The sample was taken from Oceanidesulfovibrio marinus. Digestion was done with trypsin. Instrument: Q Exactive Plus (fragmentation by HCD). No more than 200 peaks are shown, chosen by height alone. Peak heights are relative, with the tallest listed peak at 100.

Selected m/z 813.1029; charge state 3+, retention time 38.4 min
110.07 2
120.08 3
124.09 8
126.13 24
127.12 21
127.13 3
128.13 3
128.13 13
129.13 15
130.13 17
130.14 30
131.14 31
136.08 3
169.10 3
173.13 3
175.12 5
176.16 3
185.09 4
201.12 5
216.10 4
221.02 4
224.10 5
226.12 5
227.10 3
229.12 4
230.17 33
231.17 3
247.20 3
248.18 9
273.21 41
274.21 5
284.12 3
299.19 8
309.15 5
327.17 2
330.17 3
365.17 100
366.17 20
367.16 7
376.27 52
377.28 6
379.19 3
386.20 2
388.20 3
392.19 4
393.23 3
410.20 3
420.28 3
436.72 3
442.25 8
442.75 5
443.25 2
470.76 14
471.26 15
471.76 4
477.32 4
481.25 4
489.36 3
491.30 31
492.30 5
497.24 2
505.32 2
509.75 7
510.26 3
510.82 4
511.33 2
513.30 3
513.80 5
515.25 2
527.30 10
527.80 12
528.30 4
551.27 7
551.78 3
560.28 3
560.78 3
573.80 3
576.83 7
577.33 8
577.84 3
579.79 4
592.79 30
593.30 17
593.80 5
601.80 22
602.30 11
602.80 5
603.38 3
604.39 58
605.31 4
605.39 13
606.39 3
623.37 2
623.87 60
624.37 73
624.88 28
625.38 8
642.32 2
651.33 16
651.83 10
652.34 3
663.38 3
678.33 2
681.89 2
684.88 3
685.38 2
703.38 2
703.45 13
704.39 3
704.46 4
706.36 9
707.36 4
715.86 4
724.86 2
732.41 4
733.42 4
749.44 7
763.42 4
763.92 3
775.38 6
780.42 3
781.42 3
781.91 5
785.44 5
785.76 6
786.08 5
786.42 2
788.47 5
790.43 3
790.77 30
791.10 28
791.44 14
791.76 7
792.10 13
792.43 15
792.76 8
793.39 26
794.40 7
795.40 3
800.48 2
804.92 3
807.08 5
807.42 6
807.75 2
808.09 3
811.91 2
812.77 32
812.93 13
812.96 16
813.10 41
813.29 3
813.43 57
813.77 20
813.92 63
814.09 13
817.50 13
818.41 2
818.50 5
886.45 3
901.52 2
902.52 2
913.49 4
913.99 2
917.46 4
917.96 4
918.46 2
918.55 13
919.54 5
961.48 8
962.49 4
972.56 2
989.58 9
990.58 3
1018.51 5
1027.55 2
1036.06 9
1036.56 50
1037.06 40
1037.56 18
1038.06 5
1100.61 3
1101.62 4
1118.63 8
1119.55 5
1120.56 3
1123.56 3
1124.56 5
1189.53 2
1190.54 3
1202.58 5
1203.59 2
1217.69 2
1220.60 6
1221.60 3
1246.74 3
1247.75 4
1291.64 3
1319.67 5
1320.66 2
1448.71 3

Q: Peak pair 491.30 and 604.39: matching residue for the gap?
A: That is a gap of 113.09, so it matches leucine or isoleucine (L/I) (residue mass 113.08).

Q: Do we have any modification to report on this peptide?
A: Yes: a TMT 6/10/11-plex tag on the N-terminus, oxidation on M2 and a TMT 6/10/11-plex tag on K19.

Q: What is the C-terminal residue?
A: K, that is, lysine.

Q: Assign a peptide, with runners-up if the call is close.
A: (tmt)-EM(ox)VTSPAGTTVEATNVLDK(tmt), probability 99%

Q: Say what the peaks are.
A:
126.13 reporter ion
127.12 reporter ion
127.13 reporter ion
128.13 reporter ion
128.13 reporter ion
129.13 reporter ion
130.13 reporter ion
130.14 reporter ion
131.14 reporter ion
226.12 internal PAG
230.17 intact tag
231.17 intact tag isotope
327.17 internal PAGT
330.17 internal TVE
376.27 y1
377.28 y1 isotope
386.20 internal ATNV
442.25 b2-CH4SO
443.25 b2-CH4SO isotope
491.30 y2
492.30 y2 isotope
604.39 y3
605.31 b3
605.39 y3 isotope
606.39 y3 2nd isotope
703.45 y4
704.46 y4 isotope
706.36 b4
707.36 b4 isotope
775.38 b5-H2O
791.76 p-CH4SO(3+)
792.10 p-CH4SO(3+) isotope
792.43 p-CH4SO(3+) 2nd isotope
792.76 p-CH4SO(3+) 3rd isotope
793.39 b5
794.40 b5 isotope
795.40 b5 2nd isotope
800.48 y5-NH3
807.42 p-NH3(3+)
813.10 p(3+)
813.43 p(3+) isotope
813.77 p(3+) 2nd isotope
817.50 y5
818.50 y5 isotope
901.52 y6-NH3
902.52 y6-NH3 isotope
918.55 y6
919.54 y6 isotope
961.48 b7
962.49 b7 isotope
972.56 y7-NH3
989.58 y7
990.58 y7 isotope
1018.51 b8
1100.61 y8-H2O
1118.63 y8
1119.55 b9
1120.56 b9 isotope
1202.58 b10-H2O
1203.59 b10-H2O isotope
1217.69 y9
1220.60 b10
1221.60 b10 isotope
1319.67 b11
1448.71 b12

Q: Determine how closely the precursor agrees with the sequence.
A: m/z (calc) = 813.1014; error = +1.9 ppm.

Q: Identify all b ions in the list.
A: b3, b4, b5, b7, b8, b9, b10, b11 and b12.

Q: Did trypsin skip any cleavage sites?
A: Missed cleavages: none.